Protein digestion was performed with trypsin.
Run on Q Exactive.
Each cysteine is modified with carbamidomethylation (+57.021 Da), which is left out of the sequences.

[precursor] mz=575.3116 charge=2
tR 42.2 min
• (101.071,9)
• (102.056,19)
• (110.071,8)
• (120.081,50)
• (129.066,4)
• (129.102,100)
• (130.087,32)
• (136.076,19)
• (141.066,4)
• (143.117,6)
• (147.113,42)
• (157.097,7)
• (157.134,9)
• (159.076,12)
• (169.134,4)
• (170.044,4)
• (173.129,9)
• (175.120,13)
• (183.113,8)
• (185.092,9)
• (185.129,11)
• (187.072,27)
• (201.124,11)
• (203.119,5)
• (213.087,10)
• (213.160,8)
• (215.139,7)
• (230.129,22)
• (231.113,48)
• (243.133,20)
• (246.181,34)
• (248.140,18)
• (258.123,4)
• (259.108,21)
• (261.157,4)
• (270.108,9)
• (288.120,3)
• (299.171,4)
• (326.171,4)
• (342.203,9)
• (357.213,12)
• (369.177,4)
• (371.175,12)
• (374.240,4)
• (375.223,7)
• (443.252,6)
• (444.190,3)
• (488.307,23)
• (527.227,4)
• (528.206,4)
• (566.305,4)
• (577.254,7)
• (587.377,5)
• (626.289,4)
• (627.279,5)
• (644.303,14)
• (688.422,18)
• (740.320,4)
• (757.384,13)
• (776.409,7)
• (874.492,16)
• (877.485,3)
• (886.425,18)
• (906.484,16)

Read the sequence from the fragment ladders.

The precursor at m/z 575.3116 with charge 2+ has a neutral mass of 1148.609 Da.

We read the y series from the C-terminus, starting from water plus a proton (19.018):
y1 147.113: +128.095 = K
y2 246.181: +99.068 = V
y3 375.223: +129.042 = E
y4 488.307: +113.084 = L/I
y5 587.377: +99.070 = V
y6 688.422: +101.045 = T
y 874.492: +186.070 = a gap that fits W, or A + D, or E + G (order open)
Delta (MH+ - last y): 275.12 = a gap that fits F + Q, or K + M(+15.99) (order open)

Partial sequence: [275.12][186.070]TVLEVK. Each L may be isoleucine.

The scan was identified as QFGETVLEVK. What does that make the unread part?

275.12 = QF (calculated 275.127)
186.070 = GE (calculated 186.064)
Its calculated mass is 1148.608 Da, and the precursor gives 1148.609.

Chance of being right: 99%
Marked peaks:
  129.102 y1-H2O
  120.081 imm F
  147.113 y1
  246.181 y2
  130.087 y1-NH3
  488.307 y4
  259.108 b2-NH3
  102.056 imm E
  248.140 a2
  886.425 b8-H2O
  688.422 y6
  874.492 y8
  644.303 b6-H2O
  757.384 b7-H2O
  357.213 y3-H2O
  270.108 int GET-H2O
  342.203 int VLE
  101.071 a1
  375.223 y3
  443.252 int ETVL
  587.377 y5
  258.123 b2-H2O
  566.305 precursor-H2O^2+
  444.190 b4-H2O
  288.120 int GET